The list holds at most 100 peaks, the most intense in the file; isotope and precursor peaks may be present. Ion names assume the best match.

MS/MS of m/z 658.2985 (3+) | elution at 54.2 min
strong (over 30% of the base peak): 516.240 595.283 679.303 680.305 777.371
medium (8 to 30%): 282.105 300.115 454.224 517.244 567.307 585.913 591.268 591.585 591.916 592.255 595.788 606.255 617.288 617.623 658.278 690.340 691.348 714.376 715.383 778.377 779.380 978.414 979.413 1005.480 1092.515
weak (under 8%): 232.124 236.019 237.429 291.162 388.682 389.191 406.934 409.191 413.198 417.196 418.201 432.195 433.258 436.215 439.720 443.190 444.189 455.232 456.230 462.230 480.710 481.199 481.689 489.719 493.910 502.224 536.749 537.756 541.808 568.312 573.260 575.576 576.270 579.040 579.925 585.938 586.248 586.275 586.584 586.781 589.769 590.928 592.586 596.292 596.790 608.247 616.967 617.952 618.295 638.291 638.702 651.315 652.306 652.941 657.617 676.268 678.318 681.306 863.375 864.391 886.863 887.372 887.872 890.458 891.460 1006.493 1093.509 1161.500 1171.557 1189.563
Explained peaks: none
Best match: no peptide assigned

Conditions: Sample origin: Homo sapiens. Recorded for this sample: strain: FreeStyle 293-F; material: cells; treatment: vehicle (DMSO); time: 10 min. Proteolysis was carried out with trypsin.